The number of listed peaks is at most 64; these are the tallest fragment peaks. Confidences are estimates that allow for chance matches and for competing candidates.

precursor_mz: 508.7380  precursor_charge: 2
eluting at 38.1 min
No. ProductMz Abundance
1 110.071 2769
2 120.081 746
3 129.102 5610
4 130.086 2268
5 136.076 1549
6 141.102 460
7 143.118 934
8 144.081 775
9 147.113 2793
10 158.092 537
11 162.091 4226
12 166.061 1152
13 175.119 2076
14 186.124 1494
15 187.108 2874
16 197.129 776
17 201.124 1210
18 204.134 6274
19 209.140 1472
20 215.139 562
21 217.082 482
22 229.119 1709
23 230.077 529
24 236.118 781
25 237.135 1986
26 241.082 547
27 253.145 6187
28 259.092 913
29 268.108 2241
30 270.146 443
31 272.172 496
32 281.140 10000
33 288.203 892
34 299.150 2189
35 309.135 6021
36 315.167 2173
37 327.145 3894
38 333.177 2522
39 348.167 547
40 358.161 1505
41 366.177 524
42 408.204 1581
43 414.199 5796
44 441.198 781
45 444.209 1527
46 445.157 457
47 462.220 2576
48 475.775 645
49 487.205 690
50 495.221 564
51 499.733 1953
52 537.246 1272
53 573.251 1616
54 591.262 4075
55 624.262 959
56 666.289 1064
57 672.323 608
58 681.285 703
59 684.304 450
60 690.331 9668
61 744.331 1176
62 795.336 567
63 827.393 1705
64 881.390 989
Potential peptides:
1. [+42.0106]-FHVEEEGK	almost certain
Formula: C45H65N11O16 | Error: +0.4 ppm | Share of listed intensity explained: 72%
Assigned peaks:
- 110.071: imm. H
- 120.081: imm. F
- 129.102: y1-H2O+
- 130.086: y1-NH3+
- 147.113: y1+
- 162.091: a1+
- 186.124: y2-H2O+
- 187.108: y2-NH3+
- 201.124: int VE-CO
- 204.134: y2+
- 209.140: int HV-CO
- 229.119: int VE
- 237.135: int HV
- 241.082: int EE-H2O
- 259.092: int EE
- 299.150: a2+
- 309.135: b2-H2O+
- 315.167: y3-H2O+
- 327.145: b2+
- 333.177: y3+
- 348.167: int HVE-H2O
- 358.161: int VEE
- 366.177: int HVE
- 408.204: b3-H2O+
- 414.199: y7++
- 444.209: y4-H2O+
- 445.157: int EEEG
- 462.220: y4+
- 487.205: int VEEE
- 495.221: int HVEE
- 499.733: p-H2O++
- 537.246: b4-H2O+
- 573.251: y5-H2O+
- 591.262: y5+
- 666.289: b5-H2O+
- 672.323: y6-H2O+
- 684.304: b5+
- 690.331: y6+
- 795.336: b6-H2O+
- 827.393: y7+

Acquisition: Sampled organism(s): Homo sapiens. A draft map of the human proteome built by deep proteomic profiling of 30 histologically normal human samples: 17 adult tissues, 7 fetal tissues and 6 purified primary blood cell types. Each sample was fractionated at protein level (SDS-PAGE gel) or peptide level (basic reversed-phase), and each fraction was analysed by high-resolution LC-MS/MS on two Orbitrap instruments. The protease here was trypsin. Spectra were acquired by HCD fragmentation.